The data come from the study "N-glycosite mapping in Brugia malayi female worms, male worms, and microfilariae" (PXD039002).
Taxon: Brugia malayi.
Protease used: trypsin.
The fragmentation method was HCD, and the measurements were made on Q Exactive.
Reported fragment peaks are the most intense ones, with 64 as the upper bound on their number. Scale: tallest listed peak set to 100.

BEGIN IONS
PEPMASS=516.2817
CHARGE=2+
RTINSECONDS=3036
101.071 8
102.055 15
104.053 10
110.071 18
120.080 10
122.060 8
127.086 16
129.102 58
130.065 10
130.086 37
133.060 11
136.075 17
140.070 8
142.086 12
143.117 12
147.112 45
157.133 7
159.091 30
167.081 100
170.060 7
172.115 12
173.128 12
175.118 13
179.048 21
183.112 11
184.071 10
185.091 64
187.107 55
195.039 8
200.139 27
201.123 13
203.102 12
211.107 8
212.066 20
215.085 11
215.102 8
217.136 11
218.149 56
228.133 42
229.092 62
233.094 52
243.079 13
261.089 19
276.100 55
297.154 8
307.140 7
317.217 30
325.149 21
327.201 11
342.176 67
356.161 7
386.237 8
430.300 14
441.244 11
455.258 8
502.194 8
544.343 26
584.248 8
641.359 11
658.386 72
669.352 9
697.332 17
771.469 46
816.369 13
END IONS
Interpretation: EMINNLVAK, very strong, 99%
Mods: none
Chemical formula: C44H78N12O14S
Precursor mass error: +0.7 ppm
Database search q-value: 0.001
From protein: BMA-AAGR-4 (bma-aagr-4, A0A0H5S6I5)
Position in protein: 449-457
Order not fixed by the main ion series: E1-M2
Peak identities:
a1+ 102.055
M immonium 104.053
y1-H2O+ 129.102
y1-NH3+ 130.086
y1+ 147.112
y2-H2O+ 200.139
y2-NH3+ 201.123
y2+ 218.149
a2+ 233.094
b2-H2O+ 243.079
b2+ 261.089
y3+ 317.217
int NLV 327.201
int INN 342.176
b3-H2O+ 356.161
y7++ 386.237
y4+ 430.300
int NNLV 441.244
int INNL 455.258
y5+ 544.343
b5-H2O+ 584.248
y6-NH3+ 641.359
y6+ 658.386
b6-H2O+ 697.332
y7+ 771.469